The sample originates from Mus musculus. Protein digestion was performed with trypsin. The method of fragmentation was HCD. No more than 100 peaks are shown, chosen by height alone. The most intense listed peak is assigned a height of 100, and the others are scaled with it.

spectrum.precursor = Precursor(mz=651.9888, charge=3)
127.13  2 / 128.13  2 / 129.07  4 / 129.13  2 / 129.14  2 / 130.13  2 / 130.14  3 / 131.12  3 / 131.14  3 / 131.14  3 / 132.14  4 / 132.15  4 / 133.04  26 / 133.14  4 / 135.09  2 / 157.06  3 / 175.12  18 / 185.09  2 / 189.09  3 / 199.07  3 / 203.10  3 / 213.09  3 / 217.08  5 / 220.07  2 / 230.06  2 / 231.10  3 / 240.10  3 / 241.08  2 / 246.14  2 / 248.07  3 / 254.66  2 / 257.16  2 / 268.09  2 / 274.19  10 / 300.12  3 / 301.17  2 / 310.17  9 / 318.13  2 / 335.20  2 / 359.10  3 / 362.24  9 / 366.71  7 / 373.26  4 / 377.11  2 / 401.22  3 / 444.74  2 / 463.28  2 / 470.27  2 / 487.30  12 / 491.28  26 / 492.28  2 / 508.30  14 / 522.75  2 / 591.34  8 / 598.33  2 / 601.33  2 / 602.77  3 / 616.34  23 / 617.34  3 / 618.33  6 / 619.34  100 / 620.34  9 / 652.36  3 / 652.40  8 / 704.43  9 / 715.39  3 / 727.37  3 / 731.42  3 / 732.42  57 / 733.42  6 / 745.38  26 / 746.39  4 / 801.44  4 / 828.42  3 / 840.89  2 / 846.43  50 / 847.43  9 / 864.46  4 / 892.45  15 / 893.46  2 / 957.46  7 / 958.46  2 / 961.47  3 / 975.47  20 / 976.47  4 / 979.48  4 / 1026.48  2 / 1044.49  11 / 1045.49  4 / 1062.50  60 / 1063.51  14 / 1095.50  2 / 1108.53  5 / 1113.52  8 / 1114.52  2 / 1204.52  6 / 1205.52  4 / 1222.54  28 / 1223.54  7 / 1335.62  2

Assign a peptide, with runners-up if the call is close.
[TMTpro]-GEQLC[Carbamidomethyl]SETEENVVR - 0.99

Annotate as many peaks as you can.
175.12 [y(1)+] | 274.19 [y(2)+] | 373.26 [y(3)+] | 487.30 [y(4)+] | 616.34 [y(5)+] | 745.38 [y(6)+] | 846.43 [y(7)+] | 975.47 [y(8)+] | 1062.50 [y(9)+] | 1222.54 [y(10)+] | 1335.62 [y(11)+] | 362.24 [b(1)+] | 491.28 [b(2)+] | 619.34 [b(3)+] | 732.42 [b(4)+] | 892.45 [b(5)+] | 979.48 [b(6)+] | 1108.53 [b(7)+] | 257.16 [y(2)-NH3+] | 470.27 [y(4)-NH3+] | 598.33 [y(5)-H2O+] | 727.37 [y(6)-H2O+] | 828.42 [y(7)-H2O+] | 957.46 [y(8)-H2O+] | 1044.49 [y(9)-H2O+] | 522.75 [y(9)-H2O++] | 1204.52 [y(10)-H2O+] | 602.77 [y(10)-H2O++] | 601.33 [b(3)-H2O+] | 715.39 [b(4)-NH3+] | 961.47 [b(6)-H2O+] | 463.28 [a(2)+] | 591.34 [a(3)+] | 704.43 [a(4)+] | 864.46 [a(5)+] | 189.09 [internal SE-CO] | 199.07 [internal SE-H2O] | 203.10 [internal ET-CO] | 213.09 [internal ET-H2O] | 217.08 [internal SE] | 220.07 [internal C[Carbamidomethyl]S-CO] | 230.06 [internal C[Carbamidomethyl]S-H2O] | 231.10 [internal ET] | 248.07 [internal C[Carbamidomethyl]S] | 300.12 [internal SET-H2O] | 318.13 [internal SET] | 359.10 [internal C[Carbamidomethyl]SE-H2O] | 377.11 [internal C[Carbamidomethyl]SE] | 133.04 [Imm-C(cam)] | 127.13 [tag reporter] | 128.13 [tag reporter] | 129.13 [tag reporter] | 129.14 [tag reporter] | 130.13 [tag reporter] | 130.14 [tag reporter] | 131.14 [tag reporter] | 131.14 [tag reporter] | 132.14 [tag reporter] | 132.15 [tag reporter] | 133.14 [tag reporter] | 492.28 [b(2)+ isotope] | 617.34 [y(5)+ isotope] | 620.34 [b(3)+ isotope] | 733.42 [b(4)+ isotope] | 746.39 [y(6)+ isotope] | 847.43 [y(7)+ isotope] | 893.46 [b(5)+ isotope] | 958.46 [y(8)-H2O+ isotope] | 976.47 [y(8)+ isotope] | 1045.49 [y(9)-H2O+ isotope] | 1063.51 [y(9)+ isotope] | 1223.54 [y(10)+ isotope]